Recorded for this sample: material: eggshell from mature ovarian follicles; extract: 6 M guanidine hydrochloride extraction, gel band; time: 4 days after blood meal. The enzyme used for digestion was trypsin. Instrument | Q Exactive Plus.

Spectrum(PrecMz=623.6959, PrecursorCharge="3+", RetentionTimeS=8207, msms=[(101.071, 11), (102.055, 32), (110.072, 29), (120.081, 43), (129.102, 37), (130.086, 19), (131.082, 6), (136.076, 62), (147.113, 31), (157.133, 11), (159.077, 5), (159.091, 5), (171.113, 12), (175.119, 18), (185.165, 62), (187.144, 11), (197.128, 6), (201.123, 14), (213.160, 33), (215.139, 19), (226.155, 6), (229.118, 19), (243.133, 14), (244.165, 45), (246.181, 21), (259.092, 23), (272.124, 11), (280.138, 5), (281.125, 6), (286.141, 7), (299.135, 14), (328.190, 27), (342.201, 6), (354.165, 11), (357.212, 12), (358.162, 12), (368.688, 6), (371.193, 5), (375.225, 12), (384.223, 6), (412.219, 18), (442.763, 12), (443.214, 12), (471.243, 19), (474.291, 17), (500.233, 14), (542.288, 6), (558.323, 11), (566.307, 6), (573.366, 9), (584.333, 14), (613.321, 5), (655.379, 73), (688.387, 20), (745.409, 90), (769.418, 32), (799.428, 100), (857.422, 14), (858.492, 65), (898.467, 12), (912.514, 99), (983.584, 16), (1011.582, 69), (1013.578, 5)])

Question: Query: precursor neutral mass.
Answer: Neutral mass = 3 × (m/z − 1.00728) = 1868.066 Da.

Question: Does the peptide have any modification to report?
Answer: No, none.

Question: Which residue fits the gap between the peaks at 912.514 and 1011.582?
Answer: The residue matching the gap of 99.068 is valine (V), residue mass 99.068.

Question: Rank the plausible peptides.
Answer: LTLRAEDLVIGDVVEVK, firm, 99%

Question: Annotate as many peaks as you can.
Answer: 102.06: imm E; 129.10: y1-H2O; 130.09: y1-NH3; 147.11: y1; 171.11: int. IG; 187.14: a2; 197.13: b2-H2O; 201.12: int. DL-CO; 215.14: b2; 229.12: int. DL; 246.18: y2; 272.12: int. GDV; 286.14: int. IGD; 357.21: y3-H2O; 358.16: int. EDL; 371.19: int. GDVV; 375.23: y3; 443.21: int. DVVE; 474.29: y4; 573.37: y5; 584.33: y11-H2O++; 688.39: y6; 745.41: y7; 799.43: b7; 858.49: y8; 912.51: b8; 983.58: a9; 1011.58: b9
Probable co-eluting peptide: LVEEIASDLENPSNLPK (3+, m/z 623.33): 213.16: b2; 244.17: y2; 342.20: b3; 471.24: b4; 558.32: y5; 655.38: y6; 769.42: y7; 857.42: b8; 898.47: y8